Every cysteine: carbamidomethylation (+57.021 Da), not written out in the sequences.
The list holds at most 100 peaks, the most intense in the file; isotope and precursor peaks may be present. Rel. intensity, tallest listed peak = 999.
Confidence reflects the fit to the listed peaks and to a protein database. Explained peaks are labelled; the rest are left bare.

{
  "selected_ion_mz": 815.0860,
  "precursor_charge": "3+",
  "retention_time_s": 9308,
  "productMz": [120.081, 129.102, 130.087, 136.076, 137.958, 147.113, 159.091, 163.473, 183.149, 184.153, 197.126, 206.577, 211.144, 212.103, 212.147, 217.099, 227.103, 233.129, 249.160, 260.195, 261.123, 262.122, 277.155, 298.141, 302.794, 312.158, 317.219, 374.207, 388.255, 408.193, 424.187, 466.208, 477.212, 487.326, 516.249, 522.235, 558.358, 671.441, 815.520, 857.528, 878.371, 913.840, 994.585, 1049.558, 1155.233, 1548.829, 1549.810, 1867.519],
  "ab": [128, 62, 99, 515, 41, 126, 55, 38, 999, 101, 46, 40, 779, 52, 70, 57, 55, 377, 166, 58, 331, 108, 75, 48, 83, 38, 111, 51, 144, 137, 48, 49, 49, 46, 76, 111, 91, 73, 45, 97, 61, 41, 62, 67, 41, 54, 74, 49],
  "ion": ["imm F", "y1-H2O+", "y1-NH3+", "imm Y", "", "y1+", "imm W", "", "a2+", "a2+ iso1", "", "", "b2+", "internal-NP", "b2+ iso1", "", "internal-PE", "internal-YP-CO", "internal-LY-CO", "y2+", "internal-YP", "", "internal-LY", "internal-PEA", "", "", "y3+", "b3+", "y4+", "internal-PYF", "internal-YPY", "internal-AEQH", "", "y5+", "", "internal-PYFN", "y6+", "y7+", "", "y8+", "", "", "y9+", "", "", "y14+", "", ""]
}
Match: PLYPYFNPEAEQHWIAVAGLK
Estimated confidence: very strong, 99%
Modified residues: none
Elemental formula: C118H167N27O30
Monoisotopic mass: 2442.2372 Da
Backbone bonds with an ion: 12 of 20
Species: Proteus mirabilis
Precursor neutral mass: 2442.236 Da
Order taken from the database: P1-L2, P4-N7, P8-Q12

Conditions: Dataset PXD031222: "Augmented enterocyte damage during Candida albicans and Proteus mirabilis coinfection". The study's record names Candida albicans and Proteus mirabilis HI4320. Conditions of this sample: strain: HI4320; medium: KBM cell culture medium; treatment: none (unconditioned medium); time: 5 h. Digestion protease: trypsin. These spectra were measured on Q Exactive HF.